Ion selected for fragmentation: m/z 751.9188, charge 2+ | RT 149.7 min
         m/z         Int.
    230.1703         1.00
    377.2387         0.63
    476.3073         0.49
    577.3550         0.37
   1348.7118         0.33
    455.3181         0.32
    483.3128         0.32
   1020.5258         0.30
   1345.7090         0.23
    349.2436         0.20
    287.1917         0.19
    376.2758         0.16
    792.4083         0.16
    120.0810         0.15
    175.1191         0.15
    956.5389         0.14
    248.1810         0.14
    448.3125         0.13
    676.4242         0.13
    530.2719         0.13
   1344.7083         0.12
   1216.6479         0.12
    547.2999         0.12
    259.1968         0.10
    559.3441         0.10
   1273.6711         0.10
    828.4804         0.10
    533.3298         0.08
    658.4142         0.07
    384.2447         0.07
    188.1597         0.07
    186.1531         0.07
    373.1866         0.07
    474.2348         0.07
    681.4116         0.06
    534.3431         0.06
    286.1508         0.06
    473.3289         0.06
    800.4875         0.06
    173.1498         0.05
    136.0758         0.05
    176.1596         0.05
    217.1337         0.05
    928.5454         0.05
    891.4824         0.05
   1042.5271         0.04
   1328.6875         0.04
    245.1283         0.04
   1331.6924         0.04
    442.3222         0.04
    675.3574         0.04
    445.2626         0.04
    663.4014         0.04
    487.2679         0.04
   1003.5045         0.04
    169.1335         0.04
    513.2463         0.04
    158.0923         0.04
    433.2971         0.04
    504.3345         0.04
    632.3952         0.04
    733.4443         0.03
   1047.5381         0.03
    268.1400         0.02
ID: [+229.1629]-GPVPTFQPFQR
Est. probability: 99%
Alternative assignments: nothing close
Modified residues: a TMT 6/10/11-plex tag on the N-terminus; Mass error: -0.9 ppm; Matched intensity: 45%; From protein: Negative elongation factor E (NELFE, P18615); Residues: 102-112; Protein's organism: Homo sapiens; Order not fixed by the main ion series: P4-T5, P8-Q10
Interpreted peaks:
mz,ion
120.08,immonium F
158.09,y_1-NH3
175.12,y_1
230.17,whole tag
259.20,a_1
286.15,y_2-NH3
287.19,b_1
373.19,int. FQP
384.24,b_2
455.32,a_3
474.23,int. PTFQ
483.31,b_3
530.27,y_4-NH3
547.30,y_4
663.40,b_5-H2O
675.36,y_5
681.41,b_5
800.49,a_6
828.48,b_6
928.55,a_7
956.54,b_7
1003.50,y_8-NH3
1020.53,y_8
1216.65,y_10

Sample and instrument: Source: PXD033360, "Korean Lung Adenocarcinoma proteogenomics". The sample material stems from Homo sapiens. Experimental condition: material: lung tissue; clinical group: never-smoker lung adenocarcinoma without EGFR or ALK alteration; extract: tryptic peptides, high-pH reversed-phase fraction, global proteome; fraction: 13. Protease for the digest: trypsin. The measurements used Q Exactive as the mass spectrometer and HCD for fragmentation.